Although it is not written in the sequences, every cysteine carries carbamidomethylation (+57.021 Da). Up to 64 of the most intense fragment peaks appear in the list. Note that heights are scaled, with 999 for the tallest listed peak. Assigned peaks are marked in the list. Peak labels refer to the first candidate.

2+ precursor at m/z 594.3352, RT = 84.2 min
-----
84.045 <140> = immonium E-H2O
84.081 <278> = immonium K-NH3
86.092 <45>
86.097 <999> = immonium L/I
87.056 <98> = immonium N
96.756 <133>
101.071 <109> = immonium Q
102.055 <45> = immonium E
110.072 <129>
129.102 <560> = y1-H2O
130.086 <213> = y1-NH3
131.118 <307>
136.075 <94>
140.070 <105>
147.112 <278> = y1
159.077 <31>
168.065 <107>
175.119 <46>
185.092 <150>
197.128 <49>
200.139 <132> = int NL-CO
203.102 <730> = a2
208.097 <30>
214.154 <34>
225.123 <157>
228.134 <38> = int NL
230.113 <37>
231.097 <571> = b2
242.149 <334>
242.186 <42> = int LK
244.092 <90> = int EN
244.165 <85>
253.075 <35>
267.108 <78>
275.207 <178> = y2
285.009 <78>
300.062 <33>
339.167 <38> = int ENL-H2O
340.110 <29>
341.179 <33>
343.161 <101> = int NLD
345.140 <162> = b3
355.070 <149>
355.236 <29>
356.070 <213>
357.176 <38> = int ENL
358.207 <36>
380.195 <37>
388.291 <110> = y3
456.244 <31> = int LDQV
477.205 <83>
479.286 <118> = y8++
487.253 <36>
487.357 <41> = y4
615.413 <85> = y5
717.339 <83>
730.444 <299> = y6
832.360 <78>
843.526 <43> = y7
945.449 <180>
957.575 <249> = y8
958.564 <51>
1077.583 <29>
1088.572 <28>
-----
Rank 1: TENLDQVLKK
Estimated probability: 0.99
Elemental formula: C51H90N14O18
Mass error: +0.1 ppm
Intensity explained: 65%
From protein: 15-oxoprostaglandin 13-reductase (TRIADDRAFT_19171, B3RL05)
Protein positions: 202-211
Neutral mass: 1186.656 Da
Probably mixed in: LQLDTEENPK (2+, m/z 593.80): 242.149 b2; 244.165 y2; 355.236 b3; 358.207 y3; 487.253 y4; 717.339 y6; 945.449 y8

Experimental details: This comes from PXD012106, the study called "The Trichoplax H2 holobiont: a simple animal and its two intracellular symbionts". The sample was obtained from Trichoplax sp. H2. Conditions of this sample: material: whole animals. Proteins were digested with trypsin. Fragmentation by HCD; spectra measured on Q Exactive.